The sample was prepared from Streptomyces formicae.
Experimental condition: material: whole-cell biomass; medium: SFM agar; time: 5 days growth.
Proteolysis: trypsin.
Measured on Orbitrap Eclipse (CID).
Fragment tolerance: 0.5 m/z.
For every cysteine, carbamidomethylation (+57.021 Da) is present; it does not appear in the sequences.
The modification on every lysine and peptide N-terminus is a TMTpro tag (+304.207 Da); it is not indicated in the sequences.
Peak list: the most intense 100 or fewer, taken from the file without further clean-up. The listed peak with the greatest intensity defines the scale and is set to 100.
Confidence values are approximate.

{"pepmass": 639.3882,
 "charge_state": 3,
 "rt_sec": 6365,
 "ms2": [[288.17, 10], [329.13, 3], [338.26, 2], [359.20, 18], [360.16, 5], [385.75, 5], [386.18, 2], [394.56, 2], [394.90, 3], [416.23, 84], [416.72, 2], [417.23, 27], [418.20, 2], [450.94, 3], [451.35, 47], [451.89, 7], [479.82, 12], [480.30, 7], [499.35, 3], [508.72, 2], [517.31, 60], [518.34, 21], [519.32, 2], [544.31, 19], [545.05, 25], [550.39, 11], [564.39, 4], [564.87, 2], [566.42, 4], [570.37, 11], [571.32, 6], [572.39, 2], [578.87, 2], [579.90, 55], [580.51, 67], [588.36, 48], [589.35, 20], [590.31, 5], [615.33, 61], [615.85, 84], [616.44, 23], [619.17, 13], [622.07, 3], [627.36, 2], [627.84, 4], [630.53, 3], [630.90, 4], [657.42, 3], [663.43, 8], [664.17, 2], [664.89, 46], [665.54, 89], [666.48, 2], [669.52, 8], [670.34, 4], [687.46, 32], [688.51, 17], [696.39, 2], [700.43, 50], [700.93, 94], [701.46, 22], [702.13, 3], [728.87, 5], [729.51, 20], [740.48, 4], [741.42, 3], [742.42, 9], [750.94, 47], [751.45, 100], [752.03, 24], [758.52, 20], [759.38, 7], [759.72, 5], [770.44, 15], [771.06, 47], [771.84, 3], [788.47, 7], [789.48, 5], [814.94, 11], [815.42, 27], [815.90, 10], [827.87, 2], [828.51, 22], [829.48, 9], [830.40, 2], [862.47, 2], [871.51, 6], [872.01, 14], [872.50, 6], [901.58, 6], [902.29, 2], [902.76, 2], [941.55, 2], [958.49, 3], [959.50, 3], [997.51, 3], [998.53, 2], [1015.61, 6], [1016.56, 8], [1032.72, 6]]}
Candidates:
  VALSLLGEAAVATGALR | 99%
Calculated monoisotopic mass: 1915.1427 Da; Intensity explained: 44%; Cleavages seen: 11 of 16; Organism: Streptomyces formicae; Order not shown by the fragments: V1-L5, V11-A12
Fragment matches: 288.17 y2, 359.20 y3, 360.16 y3 13C, 416.23 y4, 479.82 y10++ or b7++, 517.31 y5, 518.34 y5 13C, 544.31 b8++, 570.37 b3-H2O or y6-H2O, 579.90 b9++, 588.36 y6 or b3, 615.85 b10++, 657.42 b4-H2O, 664.89 y14++ or b11++, 687.46 y7, 688.51 y7 13C, 700.43 b12++, 740.48 y8-H2O, 750.94 b13++, 758.52 y8, 759.38 y8 13C, 770.44 b14-H2O++ or b5-H2O, 788.47 b5, 815.42 b15++, 872.01 b16++, 901.58 b6, 958.49 y10, 1015.61 y11